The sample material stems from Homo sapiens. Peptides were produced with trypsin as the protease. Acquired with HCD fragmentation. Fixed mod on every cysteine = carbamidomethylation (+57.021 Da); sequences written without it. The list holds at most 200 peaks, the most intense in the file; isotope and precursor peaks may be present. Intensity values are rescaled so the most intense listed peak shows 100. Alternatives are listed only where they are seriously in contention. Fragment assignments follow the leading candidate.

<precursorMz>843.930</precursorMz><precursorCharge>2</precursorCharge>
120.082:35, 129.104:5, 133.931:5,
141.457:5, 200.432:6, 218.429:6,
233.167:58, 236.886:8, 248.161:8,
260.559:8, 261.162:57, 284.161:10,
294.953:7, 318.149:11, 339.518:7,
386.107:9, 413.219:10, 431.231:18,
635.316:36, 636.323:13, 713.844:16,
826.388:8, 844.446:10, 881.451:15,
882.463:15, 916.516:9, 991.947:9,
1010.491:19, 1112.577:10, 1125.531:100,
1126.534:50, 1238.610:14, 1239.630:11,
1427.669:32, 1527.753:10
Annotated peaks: 248.161: y2 | 635.316: y5 | 881.451: y7 | 1010.491: y8 | 1125.531: y9 | 1238.610: y10 | 713.844: y12²⁺ | 261.162: b2 | 129.104: y1-H2O | 431.231: b4-H2O | 233.167: a2 | 120.082: F immonium | 636.323: y5 M+1 | 1126.534: y9 M+1
Ranking:
1. IFSTLN(+0.98)EFVSHYTK (99%)
Molecular formula: C79H115N17O24 | Matched intensity: 68% | Bond coverage: 7 of 13 | Protein match: Tyrosine-protein kinase FRK (FRK, P42685) | Observed mass: 1685.845 Da | Order taken from the database: I1-F2, S3-T4, F8-V9, S10-Y12, T13-K14